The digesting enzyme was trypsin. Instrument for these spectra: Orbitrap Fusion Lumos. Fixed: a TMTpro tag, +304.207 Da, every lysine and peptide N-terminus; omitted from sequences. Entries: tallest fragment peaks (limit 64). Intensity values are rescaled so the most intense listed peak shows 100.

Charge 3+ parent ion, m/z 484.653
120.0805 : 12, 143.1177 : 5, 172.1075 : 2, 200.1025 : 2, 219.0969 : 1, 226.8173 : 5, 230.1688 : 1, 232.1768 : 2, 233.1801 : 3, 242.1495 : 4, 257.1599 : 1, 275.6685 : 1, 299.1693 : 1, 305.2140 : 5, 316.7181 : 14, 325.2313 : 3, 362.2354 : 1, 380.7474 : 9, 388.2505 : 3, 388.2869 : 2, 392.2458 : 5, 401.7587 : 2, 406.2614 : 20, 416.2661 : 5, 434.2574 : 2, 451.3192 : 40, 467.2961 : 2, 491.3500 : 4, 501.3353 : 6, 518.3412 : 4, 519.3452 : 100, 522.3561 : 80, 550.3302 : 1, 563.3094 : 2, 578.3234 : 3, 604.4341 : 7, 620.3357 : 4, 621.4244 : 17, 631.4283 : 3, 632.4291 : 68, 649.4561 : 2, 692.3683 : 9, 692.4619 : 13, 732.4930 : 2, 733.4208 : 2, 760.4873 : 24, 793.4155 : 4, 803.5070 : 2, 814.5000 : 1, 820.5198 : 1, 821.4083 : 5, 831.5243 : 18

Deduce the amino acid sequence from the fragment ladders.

The neutral mass of the precursor (m/z 484.653, 3+) is 1450.937 Da.

Here is the y series, read from the C-terminus and starting from water plus a proton (19.018):
y1 451.3192: +432.3014 = K(+304.21)
y2 522.3561: +71.0369 = A
y3 621.4244: +99.0683 = V
y4 692.4619: +71.0375 = A
y5 820.5198: +128.0579 = Q
The whole peptide (MH+) lies 631.42 above the last y ion, matching an unresolved gap

From a start of one proton (1.007), the b ions read from the N-terminal end:
b1 406.2614: +405.2541 = T with the terminal +304.21
b2 519.3452: +113.0838 = L/I
b3 632.4291: +113.0839 = L/I
b4 760.4873: +128.0582 = Q
b5 831.5243: +71.0370 = A
End of the b ladder to MH+ - H2O: 602.41 = an unresolved gap

The spectrum matches TLIQAVAK, whose calculated mass is 1450.937 Da. The steps do not tell L from I, so the letters chosen there are not shown by the ladders.

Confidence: very strong, 99%
Annotated peaks:
- 519.3452: b2
- 522.3561: y2
- 632.4291: b3
- 451.3192: y1
- 760.4873: b4
- 406.2614: b1
- 831.5243: b5
- 621.4244: y3
- 692.4619: y4
- 604.4341: a3
- 501.3353: b2-H2O
- 305.2140: cleaved tag
- 491.3500: a2
- 242.1495: int. IQ
- 172.1075: int. QA-CO
- 200.1025: int. QA
- 732.4930: a4
- 814.5000: b5-NH3
- 820.5198: y5
- 299.1693: int. QAV